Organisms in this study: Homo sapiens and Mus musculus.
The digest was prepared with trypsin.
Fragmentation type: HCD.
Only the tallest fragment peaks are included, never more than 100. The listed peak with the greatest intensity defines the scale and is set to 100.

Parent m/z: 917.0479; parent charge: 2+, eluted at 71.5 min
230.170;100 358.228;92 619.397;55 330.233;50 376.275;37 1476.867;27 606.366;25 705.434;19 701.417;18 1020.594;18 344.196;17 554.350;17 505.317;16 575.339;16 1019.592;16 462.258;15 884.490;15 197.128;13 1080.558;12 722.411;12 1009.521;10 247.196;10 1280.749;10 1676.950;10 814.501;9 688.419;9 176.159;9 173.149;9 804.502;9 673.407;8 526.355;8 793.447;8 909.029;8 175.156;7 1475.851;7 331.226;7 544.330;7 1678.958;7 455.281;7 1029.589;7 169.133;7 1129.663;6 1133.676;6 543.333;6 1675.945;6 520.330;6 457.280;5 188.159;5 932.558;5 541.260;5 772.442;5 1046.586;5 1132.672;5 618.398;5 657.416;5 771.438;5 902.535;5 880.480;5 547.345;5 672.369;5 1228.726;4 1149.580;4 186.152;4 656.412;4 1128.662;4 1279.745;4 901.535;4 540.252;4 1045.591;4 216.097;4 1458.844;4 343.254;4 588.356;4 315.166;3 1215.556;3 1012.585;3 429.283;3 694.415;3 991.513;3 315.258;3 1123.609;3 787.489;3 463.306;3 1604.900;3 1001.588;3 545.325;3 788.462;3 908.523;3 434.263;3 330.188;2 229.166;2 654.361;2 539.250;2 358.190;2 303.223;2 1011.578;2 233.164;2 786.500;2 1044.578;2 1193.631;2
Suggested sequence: [TMT6plex]-QPVFISQVVTEK[TMT6plex]
Probability correct: 99%
Lower-ranked matches: -
PTMs: a TMT 6/10/11-plex tag on the N-terminus and a TMT 6/10/11-plex tag on K12
Formula: C79[13C]8H143N17[15N]2O23
Intensity explained: 53%
Backbone bonds with an ion: 11 of 11
Neutral mass: 1832.081 Da
Identified fragments:
ion	m/z
intact tag	230.170
int(SQV)	315.166
a1	330.233
int(PVF)	344.196
b1	358.228
y1	376.275
b2	455.281
int(PVFI)	457.280
y2	505.317
a3	526.355
b3	554.350
y3-H2O	588.356
y3	606.366
int(PVFISQ)	672.369
b4	701.417
y4	705.434
y5	804.502
b5	814.501
b6	901.535
b6 M+1	902.535
y6	932.558
y7-H2O	1001.588
b7-H2O	1011.578
y7	1019.592
y7 M+1	1020.594
b7	1029.589
b8	1128.662
y8	1132.672
y8 M+1	1133.676
y9	1279.745
y11-NH3	1458.844